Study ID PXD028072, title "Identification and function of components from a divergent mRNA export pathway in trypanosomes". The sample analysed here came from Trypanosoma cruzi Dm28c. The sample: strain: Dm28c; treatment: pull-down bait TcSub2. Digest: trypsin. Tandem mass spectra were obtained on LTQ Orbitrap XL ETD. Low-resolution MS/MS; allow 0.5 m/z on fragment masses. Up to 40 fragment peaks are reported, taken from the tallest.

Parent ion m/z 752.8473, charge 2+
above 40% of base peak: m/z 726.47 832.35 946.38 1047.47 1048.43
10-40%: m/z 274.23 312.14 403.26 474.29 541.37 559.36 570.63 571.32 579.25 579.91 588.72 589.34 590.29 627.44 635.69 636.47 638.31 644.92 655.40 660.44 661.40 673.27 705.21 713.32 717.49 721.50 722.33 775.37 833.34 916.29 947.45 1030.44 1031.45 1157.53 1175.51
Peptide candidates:
1. DTLQTNGDADAEVR: 99%
Modifications: none; Precursor error: -0.1 ppm; Bonds covered: 11 of 13; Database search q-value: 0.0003; From protein: Putative dynein heavy chain (TCDM_03950, V5BRY4); Location: 399-412; Taxon: Trypanosoma cruzi
Labelled peaks: y(2) = 274.23, y(3) = 403.26, y(4) = 474.29, y(5) = 589.34, y(6) = 660.44, y(7) = 775.37, y(8) = 832.35, y(9) = 946.38, y(10) = 1047.47, y(11) = 1175.51, y(11)^2 = 588.72, y(12)^2 = 644.92, b(5) = 559.36, b(6) = 673.27, b(9) = 916.29, b(10) = 1031.45, y(5)-18 = 571.32, y(10)-17 = 1030.44, y(11)-18 = 1157.53, b(3)-18 = 312.14, b(5)-18 = 541.37, b(6)-18 = 655.40, b(7)-17 = 713.32, y(5) iso1 = 590.29, y(6) iso1 = 661.40, y(8) iso1 = 833.34, y(9) iso1 = 947.45, y(10) iso1 = 1048.43